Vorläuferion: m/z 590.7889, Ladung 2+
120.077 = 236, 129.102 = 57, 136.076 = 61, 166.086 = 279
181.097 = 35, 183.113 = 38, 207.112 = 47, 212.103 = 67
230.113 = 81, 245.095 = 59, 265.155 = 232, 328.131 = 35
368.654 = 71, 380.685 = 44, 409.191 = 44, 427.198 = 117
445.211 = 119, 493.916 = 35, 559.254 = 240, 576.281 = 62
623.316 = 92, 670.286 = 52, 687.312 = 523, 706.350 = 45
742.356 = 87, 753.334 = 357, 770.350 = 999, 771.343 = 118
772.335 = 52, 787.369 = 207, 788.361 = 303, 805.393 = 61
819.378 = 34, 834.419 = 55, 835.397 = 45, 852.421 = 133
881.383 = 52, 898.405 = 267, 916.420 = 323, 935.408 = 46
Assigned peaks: {"y(1) +F": 166.086, "y(2) +V": 265.155, "b(2) +M(+15.99)P": 245.095, "b(4) +TV": 445.211, "b(5) +N": 559.254, "b(6) +Q": 687.312, "b(7) +T": 788.361, "b(8) +Q": 916.420, "b(2)-CH4SO": 181.097, "b(3)-H2O": 328.131, "b(4)-H2O": 427.198, "b(6)-CH4SO": 623.316, "b(6)-NH3": 670.286, "b(7)-H2O": 770.350, "b(8)-CH4SO": 852.421, "b(8)-H2O": 898.405, "internal-QT-H2O": 212.103, "internal-QT": 230.113}
Match: M(+15.99)PTVNQTQVF
Estimated confidence: 98%
Could also be: nothing close
Modifications: oxidation on M1
Chemical formula: C51H81N13O17S
Calculated monoisotopic mass: 1179.5594 Da
Mass error: +3.2 ppm
Explained intensity: 68%
Cleavages seen: 7 of 9
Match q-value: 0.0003
Protein match: ATP-dependent DNA/RNA helicase DHX36 (DHX36, Q9H2U1)
Taxon: Homo sapiens
Precursor neutral mass: 1179.563 Da
Order taken from the database: M1-P2, T3-V4

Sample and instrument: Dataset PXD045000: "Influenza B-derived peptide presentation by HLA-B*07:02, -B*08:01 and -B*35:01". The sample was prepared from Homo sapiens. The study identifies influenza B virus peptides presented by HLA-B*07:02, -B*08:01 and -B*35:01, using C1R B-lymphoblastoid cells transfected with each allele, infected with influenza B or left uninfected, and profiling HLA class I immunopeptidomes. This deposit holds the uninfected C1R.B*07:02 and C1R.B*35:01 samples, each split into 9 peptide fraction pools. Sample details: strain: C1R.B*35:01; material: B-lymphoblastoid cells; genotype: transfected with HLA-B*35:01; treatment: uninfected; extract: HLA class I peptides immunopurified with W6/32 antibody; fraction: pool 8. Protease treatment was omitted before the peptides were measured. Which instrument? Q Exactive.